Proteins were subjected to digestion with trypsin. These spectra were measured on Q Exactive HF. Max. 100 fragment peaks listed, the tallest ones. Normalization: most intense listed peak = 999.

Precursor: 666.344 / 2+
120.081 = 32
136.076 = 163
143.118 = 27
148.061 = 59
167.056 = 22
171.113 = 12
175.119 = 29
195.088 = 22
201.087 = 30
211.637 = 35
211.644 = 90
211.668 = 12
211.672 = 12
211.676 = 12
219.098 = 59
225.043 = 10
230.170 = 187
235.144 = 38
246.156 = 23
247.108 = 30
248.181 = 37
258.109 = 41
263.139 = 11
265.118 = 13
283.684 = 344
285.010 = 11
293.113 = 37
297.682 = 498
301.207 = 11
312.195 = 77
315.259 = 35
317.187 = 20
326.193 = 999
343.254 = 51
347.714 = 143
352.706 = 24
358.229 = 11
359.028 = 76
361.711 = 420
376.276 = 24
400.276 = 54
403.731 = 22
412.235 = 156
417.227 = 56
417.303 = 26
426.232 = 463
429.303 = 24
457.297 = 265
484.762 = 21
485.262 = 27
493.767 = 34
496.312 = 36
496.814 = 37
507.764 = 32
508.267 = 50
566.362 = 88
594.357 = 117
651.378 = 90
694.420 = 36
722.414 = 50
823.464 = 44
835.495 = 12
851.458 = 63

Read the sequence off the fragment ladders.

The 2+ precursor ion, m/z 666.344, has neutral mass 1330.673 Da.

b ions, from the N-terminus, starting at a proton (1.007):
b1 343.254: +342.247 = L/I with the terminal +229.16
b2 400.276: +57.022 = G
b3 457.297: +57.021 = G
b4 594.357: +137.060 = H
b5 651.378: +57.021 = G
b6 722.414: +71.036 = A
b7 851.458: +129.044 = E
Whole peptide (MH+, less water) minus the last b ion: 462.21 = a gap of unknown composition

What the steps support is [TMT6plex]-LGGHGAE<gap 462.21>; they leave the rest open. Read L as L or I.

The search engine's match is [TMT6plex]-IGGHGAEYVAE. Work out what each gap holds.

YVAE accounts for the 462.21 gap (calc. 462.211).
The whole peptide comes to 1330.672 Da, against 1330.673 measured.

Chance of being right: 0.99
Peaks accounted for:
m/z 136.076: imm(Y)
m/z 143.118: internal VA-28
m/z 148.061: y1
m/z 171.113: internal VA
m/z 195.088: internal GH
m/z 201.087: y2-18
m/z 219.098: y2
m/z 230.170: whole tag
m/z 235.144: internal YV-28
m/z 258.109: internal GAE
m/z 263.139: internal YV
m/z 265.118: internal EY-28
m/z 293.113: internal EY
m/z 315.259: a1
m/z 317.187: b5-18^2
m/z 326.193: b5^2
m/z 343.254: b1
m/z 352.706: b6-18^2
m/z 361.711: b6^2
m/z 400.276: b2
m/z 417.227: b7-18^2
m/z 426.232: b7^2
m/z 429.303: a3
m/z 457.297: b3
m/z 507.764: b8^2
m/z 566.362: a4
m/z 594.357: b4
m/z 651.378: b5
m/z 694.420: a6
m/z 722.414: b6
m/z 823.464: a7
m/z 851.458: b7